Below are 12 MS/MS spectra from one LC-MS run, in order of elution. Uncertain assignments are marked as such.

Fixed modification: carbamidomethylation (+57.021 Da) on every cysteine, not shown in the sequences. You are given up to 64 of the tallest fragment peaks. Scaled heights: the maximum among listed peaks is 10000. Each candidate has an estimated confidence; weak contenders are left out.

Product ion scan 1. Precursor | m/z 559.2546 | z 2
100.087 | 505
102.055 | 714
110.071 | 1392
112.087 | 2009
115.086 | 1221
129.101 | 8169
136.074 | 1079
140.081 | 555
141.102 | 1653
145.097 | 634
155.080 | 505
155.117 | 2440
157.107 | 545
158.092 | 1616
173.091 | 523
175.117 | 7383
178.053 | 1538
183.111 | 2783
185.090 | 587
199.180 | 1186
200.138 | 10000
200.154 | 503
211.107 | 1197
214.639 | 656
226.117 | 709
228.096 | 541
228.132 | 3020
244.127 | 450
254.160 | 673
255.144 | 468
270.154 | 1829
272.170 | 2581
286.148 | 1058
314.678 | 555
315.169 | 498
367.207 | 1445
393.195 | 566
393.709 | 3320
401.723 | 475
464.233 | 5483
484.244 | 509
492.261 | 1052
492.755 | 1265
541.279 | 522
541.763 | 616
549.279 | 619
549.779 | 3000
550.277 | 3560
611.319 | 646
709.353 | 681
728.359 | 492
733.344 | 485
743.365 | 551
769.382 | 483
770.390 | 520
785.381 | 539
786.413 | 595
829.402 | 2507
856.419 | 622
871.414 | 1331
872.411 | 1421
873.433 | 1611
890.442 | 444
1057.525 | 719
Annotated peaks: none
Leading candidate: no peptide assigned
Neutral mass: 1116.495 Da

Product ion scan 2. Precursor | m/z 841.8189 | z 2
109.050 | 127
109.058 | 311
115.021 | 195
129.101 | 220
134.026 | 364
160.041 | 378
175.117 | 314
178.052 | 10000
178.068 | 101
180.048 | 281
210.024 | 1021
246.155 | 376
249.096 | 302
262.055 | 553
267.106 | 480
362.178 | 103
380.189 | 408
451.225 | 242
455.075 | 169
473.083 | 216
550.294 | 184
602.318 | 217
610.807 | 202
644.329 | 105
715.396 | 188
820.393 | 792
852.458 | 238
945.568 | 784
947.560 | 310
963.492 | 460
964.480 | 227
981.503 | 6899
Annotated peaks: none
Leading candidate: not identified
Neutral mass: 1681.623 Da

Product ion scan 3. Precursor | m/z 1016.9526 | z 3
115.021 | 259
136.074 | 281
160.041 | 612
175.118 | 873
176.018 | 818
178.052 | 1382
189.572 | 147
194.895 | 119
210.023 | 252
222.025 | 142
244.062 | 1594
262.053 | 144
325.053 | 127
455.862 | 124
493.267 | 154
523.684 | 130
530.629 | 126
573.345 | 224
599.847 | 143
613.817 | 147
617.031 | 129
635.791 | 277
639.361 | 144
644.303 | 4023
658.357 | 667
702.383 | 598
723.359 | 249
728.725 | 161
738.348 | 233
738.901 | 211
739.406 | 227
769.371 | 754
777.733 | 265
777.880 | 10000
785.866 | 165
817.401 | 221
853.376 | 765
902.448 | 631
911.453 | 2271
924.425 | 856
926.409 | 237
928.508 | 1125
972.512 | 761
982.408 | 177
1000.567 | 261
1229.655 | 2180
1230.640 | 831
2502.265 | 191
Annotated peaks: none
Leading candidate: unknown
Neutral mass: 3047.836 Da

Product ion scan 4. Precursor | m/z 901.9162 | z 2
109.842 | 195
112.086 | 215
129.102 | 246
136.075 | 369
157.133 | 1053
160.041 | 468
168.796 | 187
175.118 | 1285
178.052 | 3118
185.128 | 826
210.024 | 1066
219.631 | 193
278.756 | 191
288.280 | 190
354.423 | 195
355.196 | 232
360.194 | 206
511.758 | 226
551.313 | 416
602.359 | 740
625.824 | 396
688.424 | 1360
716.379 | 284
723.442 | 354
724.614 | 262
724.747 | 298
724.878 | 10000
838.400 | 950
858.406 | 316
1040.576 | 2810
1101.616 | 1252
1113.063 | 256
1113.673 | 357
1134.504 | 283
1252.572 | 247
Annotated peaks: none
Leading candidate: unknown
Neutral mass: 1801.818 Da

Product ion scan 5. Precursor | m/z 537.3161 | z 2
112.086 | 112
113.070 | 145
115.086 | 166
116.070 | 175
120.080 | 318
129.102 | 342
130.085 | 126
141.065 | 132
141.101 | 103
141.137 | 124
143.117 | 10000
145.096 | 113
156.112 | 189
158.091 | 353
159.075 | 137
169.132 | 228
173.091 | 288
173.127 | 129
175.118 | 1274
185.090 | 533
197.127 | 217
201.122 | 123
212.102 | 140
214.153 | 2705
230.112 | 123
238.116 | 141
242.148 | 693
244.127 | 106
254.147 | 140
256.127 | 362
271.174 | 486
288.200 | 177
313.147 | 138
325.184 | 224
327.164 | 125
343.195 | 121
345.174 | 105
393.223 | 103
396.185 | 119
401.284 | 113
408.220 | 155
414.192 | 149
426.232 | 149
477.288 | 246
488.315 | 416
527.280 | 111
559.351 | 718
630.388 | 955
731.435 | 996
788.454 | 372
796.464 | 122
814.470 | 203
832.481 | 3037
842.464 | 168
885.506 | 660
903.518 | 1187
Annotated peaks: none
Leading candidate: no peptide assigned
Neutral mass: 1072.618 Da

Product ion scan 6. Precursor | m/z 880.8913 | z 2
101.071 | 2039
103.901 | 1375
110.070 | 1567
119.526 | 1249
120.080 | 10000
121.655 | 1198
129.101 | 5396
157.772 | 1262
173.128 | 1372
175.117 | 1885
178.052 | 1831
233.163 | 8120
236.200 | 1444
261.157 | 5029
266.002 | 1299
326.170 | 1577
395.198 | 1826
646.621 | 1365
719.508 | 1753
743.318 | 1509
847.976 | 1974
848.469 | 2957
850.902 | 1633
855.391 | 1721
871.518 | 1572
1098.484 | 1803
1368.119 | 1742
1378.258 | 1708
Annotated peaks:
y1	175.117
y3	395.198
y7	855.391
y10	1098.484
b2	261.157
a2	233.163
imm F	120.080
Leading candidate: FLASDEGADIMTDYGR
Match confidence: 85%
Other possibilities: none of these 15%
Theoretical neutral mass: 1759.7723 Da
Species: Streptomyces coelicolor
Neutral mass: 1759.768 Da

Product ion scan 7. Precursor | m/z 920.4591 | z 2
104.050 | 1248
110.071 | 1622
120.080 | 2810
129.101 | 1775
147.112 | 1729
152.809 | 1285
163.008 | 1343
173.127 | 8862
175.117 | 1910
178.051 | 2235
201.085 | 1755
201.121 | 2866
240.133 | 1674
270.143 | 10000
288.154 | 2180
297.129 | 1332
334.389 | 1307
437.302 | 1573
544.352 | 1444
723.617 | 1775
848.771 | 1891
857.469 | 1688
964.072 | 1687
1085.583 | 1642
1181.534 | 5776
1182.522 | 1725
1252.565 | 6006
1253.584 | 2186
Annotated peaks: none
Leading candidate: unassigned
Neutral mass: 1838.904 Da

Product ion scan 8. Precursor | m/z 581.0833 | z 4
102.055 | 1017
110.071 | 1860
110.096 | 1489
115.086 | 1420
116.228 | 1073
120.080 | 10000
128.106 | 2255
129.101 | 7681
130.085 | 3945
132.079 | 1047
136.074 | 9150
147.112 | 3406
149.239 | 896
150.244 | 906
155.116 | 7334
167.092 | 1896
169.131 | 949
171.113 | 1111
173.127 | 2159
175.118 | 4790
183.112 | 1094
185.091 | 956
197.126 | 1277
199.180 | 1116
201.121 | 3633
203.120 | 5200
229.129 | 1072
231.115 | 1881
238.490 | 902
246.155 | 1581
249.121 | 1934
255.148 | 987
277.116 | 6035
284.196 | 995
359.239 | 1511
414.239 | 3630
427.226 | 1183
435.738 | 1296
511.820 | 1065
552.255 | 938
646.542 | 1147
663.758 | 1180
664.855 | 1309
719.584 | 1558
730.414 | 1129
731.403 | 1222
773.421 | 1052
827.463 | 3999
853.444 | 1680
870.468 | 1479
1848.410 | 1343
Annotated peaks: none
Leading candidate: no reliable match
Neutral mass: 2320.304 Da

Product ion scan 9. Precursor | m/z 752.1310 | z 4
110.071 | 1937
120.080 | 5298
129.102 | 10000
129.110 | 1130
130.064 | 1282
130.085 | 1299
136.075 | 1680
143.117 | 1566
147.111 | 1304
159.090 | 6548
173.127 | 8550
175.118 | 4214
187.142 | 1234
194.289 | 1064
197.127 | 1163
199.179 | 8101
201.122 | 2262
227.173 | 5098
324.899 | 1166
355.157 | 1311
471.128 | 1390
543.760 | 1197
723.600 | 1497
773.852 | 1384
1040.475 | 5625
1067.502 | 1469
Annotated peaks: none
Leading candidate: no reliable match
Neutral mass: 3004.495 Da

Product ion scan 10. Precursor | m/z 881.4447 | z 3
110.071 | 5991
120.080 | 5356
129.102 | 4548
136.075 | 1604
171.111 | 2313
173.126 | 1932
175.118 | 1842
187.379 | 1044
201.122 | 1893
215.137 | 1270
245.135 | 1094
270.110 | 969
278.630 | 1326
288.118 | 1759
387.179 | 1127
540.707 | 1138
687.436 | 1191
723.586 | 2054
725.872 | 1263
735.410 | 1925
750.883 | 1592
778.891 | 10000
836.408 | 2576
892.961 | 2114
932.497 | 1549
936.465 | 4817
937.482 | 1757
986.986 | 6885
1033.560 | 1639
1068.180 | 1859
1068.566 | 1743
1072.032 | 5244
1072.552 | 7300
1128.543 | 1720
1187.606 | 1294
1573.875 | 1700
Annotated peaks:
y1	175.118
y15++	778.891
y16++	836.408
y17++	892.961
y18++	936.465
y19++	986.986
y21++	1072.032
b2	171.111
internal TEG	288.118
Leading candidate: LGVTEGLTSLDANGSAAPALAESWRR
Match confidence: 90%
Other possibilities: n/a
Theoretical neutral mass: 2641.3460 Da
Species: Streptomyces coelicolor
Neutral mass: 2641.312 Da

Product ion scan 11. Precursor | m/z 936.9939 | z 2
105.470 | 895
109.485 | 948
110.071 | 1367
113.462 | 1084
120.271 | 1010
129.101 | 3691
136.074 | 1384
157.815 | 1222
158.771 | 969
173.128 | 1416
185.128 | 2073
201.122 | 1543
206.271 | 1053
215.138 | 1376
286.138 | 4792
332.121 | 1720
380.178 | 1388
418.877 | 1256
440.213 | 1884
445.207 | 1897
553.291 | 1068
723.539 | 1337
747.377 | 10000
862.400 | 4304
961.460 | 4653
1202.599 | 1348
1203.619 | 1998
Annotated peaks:
y7	747.377
y8	862.400
y9	961.460
y11	1202.599
b3	286.138
b6-H2O	553.291
internal TV-CO	173.128
internal IA	185.128
internal TV	201.122
Leading candidate: LGDIATVQLVDGPVSMTR selected as M+1
Match confidence: 90%
Other possibilities: n/a
Theoretical neutral mass: 1870.9822 Da
Neutral mass: 1871.973 Da (M+1 peak)

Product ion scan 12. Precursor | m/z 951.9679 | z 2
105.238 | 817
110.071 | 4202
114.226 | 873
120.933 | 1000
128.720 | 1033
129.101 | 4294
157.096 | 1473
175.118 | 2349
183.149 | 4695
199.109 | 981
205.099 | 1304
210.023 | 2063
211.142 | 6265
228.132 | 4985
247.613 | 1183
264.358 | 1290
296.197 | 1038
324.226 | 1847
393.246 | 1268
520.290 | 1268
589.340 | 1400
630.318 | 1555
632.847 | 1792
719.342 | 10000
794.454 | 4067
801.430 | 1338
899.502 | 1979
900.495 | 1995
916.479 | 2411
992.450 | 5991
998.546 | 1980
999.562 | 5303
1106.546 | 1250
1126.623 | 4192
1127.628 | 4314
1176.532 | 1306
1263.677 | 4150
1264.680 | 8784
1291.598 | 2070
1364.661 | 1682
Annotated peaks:
y1	175.118
y7	719.342
y9	992.450
y12	1291.598
b2	228.132
Leading candidate: VQLGDVDAICIPGGFGER
Match confidence: 80%
Other possibilities: none of these 20%
Neutral mass: 1901.921 Da

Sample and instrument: In terms of species, the sample is from Streptomyces coelicolor A3(2). The study tests whether the antibiotic-responsive transcription factor WblC (WhiB7) changes the protein composition of ribosomes during tetracycline stress in Streptomyces coelicolor. 70S ribosome fractions from untreated wild type, tetracycline-treated wild type and tetracycline-treated ΔwblC cells were compared by label-free quantitative proteomics. enzyme=trypsin. Spectra were recorded on Q Exactive using HCD fragmentation.